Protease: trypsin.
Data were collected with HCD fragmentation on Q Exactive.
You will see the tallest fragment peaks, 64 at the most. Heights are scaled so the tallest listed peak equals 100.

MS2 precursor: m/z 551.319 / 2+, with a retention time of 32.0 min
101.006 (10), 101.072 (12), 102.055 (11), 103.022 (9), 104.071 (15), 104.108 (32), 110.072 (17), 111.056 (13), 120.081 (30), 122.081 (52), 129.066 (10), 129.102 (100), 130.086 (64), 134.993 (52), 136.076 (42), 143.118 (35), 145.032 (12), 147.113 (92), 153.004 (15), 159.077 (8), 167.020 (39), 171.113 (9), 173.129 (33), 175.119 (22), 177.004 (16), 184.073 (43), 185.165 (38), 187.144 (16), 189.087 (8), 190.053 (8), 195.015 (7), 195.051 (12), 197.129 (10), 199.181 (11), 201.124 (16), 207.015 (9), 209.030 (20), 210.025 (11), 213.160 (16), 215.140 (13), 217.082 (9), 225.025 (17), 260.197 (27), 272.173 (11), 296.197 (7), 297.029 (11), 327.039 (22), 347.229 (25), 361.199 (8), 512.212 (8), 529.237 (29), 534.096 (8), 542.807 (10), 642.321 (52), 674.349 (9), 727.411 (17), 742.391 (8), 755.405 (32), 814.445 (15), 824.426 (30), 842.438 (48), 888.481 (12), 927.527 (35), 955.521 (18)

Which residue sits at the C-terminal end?
K, that is, lysine.

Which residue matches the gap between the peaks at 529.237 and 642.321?
The residue mass of leucine or isoleucine (L/I) is 113.084, which matches the gap of 113.084.

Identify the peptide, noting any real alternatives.
RNEELLSLK
P(correct): 0.99

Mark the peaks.
y1-18	129.10
y1	147.11
y1-17	130.09
b5	642.32
b7	842.44
a8	927.53
b6	755.41
b7-18	824.43
b4	529.24
y2	260.20
y3	347.23
b8	955.52
a6	727.41
a7	814.45
immonium E	102.06
prec-17^2+	542.81
b4-17	512.21